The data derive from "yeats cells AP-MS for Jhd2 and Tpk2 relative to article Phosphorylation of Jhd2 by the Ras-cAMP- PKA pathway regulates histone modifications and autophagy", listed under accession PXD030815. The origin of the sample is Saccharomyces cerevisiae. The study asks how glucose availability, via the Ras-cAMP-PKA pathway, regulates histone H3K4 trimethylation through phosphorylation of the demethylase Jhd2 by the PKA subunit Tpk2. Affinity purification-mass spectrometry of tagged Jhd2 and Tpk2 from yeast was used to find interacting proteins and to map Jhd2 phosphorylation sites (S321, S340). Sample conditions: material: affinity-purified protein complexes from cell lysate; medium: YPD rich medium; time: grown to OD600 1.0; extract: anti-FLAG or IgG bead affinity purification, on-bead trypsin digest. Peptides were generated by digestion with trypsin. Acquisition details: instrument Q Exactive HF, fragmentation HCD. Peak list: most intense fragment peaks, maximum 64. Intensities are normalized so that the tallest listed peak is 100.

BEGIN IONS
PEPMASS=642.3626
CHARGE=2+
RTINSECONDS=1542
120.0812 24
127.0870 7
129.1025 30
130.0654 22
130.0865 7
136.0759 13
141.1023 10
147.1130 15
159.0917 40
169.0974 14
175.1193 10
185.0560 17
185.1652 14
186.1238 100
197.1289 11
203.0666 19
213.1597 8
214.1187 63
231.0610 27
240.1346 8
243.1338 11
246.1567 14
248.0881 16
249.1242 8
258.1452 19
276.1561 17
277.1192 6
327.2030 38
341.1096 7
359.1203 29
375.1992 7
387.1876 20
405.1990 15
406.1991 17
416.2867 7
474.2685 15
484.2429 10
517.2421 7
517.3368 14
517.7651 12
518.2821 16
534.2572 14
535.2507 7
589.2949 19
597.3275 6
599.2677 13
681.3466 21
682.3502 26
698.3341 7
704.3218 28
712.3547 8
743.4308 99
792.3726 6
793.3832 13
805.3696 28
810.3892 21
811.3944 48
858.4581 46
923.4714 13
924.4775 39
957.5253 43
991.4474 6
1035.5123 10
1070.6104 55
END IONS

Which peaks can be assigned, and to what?
147.11: y1 +K
416.29: y4 +GVL
517.34: y5 +T
743.43: y7 +PE
858.46: y8 +D
957.53: y9 +V
1070.61: y10 +L
214.12: b2 +NV
327.20: b3 +L
129.10: y1-H2O
130.09: y1-NH3
186.12: a2
240.13: int(TGV-H2O)
258.15: int(TGV)
387.19: int(ETGV)
484.24: int(PETGV)
597.33: int(PETGVL)

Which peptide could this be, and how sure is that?
NVLVDPETGVLK
Certainty: 99%
Other possibilities: none in contention